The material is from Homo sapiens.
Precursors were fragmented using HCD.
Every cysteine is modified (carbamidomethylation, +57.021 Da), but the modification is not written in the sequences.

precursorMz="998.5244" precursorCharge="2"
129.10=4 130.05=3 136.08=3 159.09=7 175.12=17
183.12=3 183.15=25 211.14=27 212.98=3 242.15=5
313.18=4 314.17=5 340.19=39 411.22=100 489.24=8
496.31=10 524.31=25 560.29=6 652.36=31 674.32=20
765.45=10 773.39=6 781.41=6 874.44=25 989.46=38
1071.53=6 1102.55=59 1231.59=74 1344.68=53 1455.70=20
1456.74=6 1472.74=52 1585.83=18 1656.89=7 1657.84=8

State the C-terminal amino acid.
It is arginine (R).

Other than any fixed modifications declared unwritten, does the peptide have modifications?
No, none.

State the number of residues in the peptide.
The peptide has 18 residues.

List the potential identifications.
PLEAIQLELDTVNAQADR, almost certain, 99%

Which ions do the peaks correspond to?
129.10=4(n/a) 130.05=3(n/a) 136.08=3(n/a) 159.09=7(n/a) 175.12=17(y1)
183.12=3(n/a) 183.15=25(a2) 211.14=27(b2) 212.98=3(n/a) 242.15=5(internal IQ)
313.18=4(internal AIQ) 314.17=5(internal LEA) 340.19=39(b3) 411.22=100(b4) 489.24=8(y4)
496.31=10(a5) 524.31=25(b5) 560.29=6(y5) 652.36=31(b6) 674.32=20(y6)
765.45=10(b7) 773.39=6(y7) 781.41=6(n/a) 874.44=25(y8) 989.46=38(y9)
1071.53=6(n/a) 1102.55=59(y10) 1231.59=74(y11) 1344.68=53(y12) 1455.70=20(y13-NH3)
1456.74=6(n/a) 1472.74=52(y13) 1585.83=18(y14) 1656.89=7(n/a) 1657.84=8(n/a)